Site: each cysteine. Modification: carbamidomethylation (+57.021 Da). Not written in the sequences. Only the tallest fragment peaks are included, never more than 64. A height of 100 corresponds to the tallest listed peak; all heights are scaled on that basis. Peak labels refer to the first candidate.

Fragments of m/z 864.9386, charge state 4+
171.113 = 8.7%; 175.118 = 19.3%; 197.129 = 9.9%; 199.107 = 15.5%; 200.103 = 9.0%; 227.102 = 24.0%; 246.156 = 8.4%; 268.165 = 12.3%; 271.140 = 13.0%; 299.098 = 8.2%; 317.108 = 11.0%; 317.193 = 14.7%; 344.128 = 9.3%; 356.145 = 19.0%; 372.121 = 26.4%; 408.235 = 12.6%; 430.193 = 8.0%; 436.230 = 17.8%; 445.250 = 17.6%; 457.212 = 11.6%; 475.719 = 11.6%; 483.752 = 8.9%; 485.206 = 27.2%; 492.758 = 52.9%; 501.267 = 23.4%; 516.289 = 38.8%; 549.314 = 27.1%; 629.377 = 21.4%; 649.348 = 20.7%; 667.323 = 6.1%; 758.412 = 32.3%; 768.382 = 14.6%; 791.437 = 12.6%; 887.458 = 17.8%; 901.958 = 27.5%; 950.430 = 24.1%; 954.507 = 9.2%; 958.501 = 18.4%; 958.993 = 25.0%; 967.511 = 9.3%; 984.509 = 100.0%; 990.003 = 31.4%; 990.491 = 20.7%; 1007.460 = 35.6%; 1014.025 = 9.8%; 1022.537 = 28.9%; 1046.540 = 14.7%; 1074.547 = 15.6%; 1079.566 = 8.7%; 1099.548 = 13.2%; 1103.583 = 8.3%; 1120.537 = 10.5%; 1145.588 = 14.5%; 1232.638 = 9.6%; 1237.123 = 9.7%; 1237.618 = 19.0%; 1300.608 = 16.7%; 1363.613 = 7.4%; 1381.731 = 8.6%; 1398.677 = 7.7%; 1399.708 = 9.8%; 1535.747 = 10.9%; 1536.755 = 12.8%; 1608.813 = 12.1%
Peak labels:
175.118	y(1) +R
246.156	y(2) +A
317.193	y(3) +A
445.250	y(4) +Q
516.289	y(5) +A
629.377	y(6) +L
758.412	y(7) +E
887.458	y(8) +E
984.509	y(9) +P
492.758	y(9)^2
1099.548	y(10) +D
1300.608	y(13) +GGS
436.230	b(5)
549.314	b(6) +L
791.437	b(8) +LE
954.507	b(9) +Y
1398.677	b(13)
1535.747	b(14) +H
768.382	b(14)^2
901.958	b(17)^2 +PVA
958.501	b(18)^2 +L
1022.537	b(19)^2 +Q
1237.123	b(24)^2
483.752	y(9)-H2O^2
1014.025	b(19)-NH3^2
408.235	a(5)
171.113	int VA
197.129	int PV
199.107	int PE-CO
200.103	int AQ
227.102	int PE
268.165	int PVA
271.140	int AQA
317.108	int GGSD
356.145	int PEE
1237.618	b(24)^2 iso1
1536.755	b(14) iso1
Likeliest peptide: GGALHLLEYSVEEHPVALQLGGSDPEELAQAAR
P(correct): 0.99
Explained intensity: 63%
Bond coverage: 20 of 32
Protein's organism: Ruegeria pomeroyi
Observed mass: 3455.725 Da

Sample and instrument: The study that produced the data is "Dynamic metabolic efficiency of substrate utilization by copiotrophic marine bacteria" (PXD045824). Organisms in this study: Alteromonas macleodii and Ruegeria pomeroyi DSS-3. The sample: strain: DSS-3; material: cells; medium: acetate. The proteins were cleaved with trypsin. These spectra were measured on Orbitrap Fusion.